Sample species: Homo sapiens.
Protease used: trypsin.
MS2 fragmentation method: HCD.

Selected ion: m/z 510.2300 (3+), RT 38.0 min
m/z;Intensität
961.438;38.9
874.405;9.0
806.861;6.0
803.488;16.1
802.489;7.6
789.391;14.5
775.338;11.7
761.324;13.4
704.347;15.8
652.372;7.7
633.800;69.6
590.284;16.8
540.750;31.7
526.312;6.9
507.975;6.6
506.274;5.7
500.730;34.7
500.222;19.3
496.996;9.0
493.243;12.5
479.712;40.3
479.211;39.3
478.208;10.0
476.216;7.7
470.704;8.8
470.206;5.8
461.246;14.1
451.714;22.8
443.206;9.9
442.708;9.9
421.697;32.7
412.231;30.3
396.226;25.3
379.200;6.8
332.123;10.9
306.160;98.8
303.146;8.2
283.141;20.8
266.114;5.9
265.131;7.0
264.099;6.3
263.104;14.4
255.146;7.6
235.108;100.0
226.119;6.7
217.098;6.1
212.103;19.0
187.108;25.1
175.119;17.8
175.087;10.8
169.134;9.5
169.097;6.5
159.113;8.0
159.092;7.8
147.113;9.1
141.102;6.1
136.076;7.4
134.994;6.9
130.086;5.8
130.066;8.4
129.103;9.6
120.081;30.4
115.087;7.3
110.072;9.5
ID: DFSVYRPADGDMR
Certainty: 0.90
Alternative assignments: none in contention
Mods: none
Precursor mass error: -6.2 ppm
Cleavages seen: 7 of 12
Protein match: BBSome complex assembly protein BBS10 (BBS10, Q8TAM1)
Measured neutral mass: 1527.668 Da
Annotated peaks:
imm(F) 120.081
imm(Y) 136.076
y1 175.119
a2 235.108
b2 263.104
y2 306.160
b3-H2O 332.123
y4 478.208
int SVYR 506.274
y9++ 540.750
y10++ 590.284
y11++ 633.800
y7 761.324